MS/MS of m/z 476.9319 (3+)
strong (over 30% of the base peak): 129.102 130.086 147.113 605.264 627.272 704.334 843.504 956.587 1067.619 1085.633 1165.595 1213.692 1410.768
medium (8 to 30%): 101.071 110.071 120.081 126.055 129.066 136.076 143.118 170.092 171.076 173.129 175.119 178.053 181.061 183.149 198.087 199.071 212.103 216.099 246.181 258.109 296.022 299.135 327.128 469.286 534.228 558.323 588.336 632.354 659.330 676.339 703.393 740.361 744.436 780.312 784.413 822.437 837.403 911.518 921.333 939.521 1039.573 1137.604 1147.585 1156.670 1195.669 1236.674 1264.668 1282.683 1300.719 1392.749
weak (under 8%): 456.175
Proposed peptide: QSGAELVRPGTSVK [99%]
Formula: C60H105N19O21 | Monoisotopic mass: 1427.7732 Da | Error: +0.4 ppm | Intensity explained: 52% | Cleavages seen: 10 of 13 | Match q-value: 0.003 | Residues whose order the peaks leave open: P9-S12
Fragment matches: 101.071 a1, 129.066 internal GA, 129.102 y1-H2O, 130.086 y1-NH3, 147.113 y1, 198.087 b2-H2O, 199.071 b2-NH3, 216.099 b2, 246.181 y2, 258.109 internal GAE, 327.128 b4-NH3, 456.175 b5-NH3, 588.336 y6, 744.436 y7, 843.504 y8, 956.587 y9, 1067.619 y10-H2O, 1085.633 y10, 1156.670 y11, 1165.595 b12-H2O, 1195.669 y12-H2O, 1213.692 y12, 1264.668 b13-H2O, 1282.683 b13, 1300.719 y13

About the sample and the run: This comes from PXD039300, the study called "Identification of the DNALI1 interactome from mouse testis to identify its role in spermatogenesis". The origin of the sample is Mus musculus. Recorded for this sample: material: testis; genotype: wild type; treatment: anti-DNALI1 immunoprecipitation; extract: anti-DNALI1 immunoprecipitate; method: Orbitrap Fusion HCD DDA. The proteins underwent trypsin digestion. Fragments with a clear isotope pattern were recalculated as singly charged ions.